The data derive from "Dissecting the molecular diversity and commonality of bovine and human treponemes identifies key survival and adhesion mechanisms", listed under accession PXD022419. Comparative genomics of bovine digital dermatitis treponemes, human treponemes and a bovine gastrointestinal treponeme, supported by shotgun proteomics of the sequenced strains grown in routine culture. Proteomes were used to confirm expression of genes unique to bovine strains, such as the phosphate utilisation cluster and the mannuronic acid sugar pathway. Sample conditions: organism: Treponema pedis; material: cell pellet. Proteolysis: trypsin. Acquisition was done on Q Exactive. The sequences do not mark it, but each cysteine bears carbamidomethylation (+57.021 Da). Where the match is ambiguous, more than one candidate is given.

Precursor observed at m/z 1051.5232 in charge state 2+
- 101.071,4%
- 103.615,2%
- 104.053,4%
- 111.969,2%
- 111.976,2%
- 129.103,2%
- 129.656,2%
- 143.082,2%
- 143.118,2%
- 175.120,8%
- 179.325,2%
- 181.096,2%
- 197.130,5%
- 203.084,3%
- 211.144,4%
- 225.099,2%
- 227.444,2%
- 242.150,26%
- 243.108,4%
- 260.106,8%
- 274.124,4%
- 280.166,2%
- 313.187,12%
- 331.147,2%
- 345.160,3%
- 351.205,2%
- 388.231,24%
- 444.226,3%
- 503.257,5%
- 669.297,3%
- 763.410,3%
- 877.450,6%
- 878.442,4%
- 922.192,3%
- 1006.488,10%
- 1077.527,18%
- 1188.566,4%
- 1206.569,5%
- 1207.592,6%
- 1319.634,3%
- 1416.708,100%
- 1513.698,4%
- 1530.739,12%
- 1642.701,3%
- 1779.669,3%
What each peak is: y1 +R = 175.120; y3 +NV = 388.231; y4 +D = 503.257; y6 +FL = 763.410; y7 +N = 877.450; y8 +E = 1006.488; y9 +A = 1077.527; y10 +E = 1206.569; y11 +L = 1319.634; y12 +P = 1416.708; y13 +N = 1530.739; b2 +AA = 143.082; b3 +V = 242.150; b4 +A = 313.187; b5 +M = 444.226; y10-H2O = 1188.566; y13-NH3 = 1513.698; b7-NH3 = 669.297; b9-H2O = 878.442; b12-H2O = 1207.592; int. AM = 203.084; int. PL = 211.144; int. QN = 243.108; int. MQ = 260.106; imm Q = 101.071; imm M = 104.053
Proposed sequence: AAVAMQNPLEAENFLDNVR
Estimated confidence: 99%
PTMs: none; Elemental formula: C90H144N26O30S; Calculated monoisotopic mass: 2101.0262 Da; Bonds covered: 15 of 18; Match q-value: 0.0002; Source protein: DUF2764 family protein (TPE_1504, S6A8K7); Protein positions: 110-128; Measured neutral mass: 2101.032 Da; Order taken from the database: F14-L15, N17-V18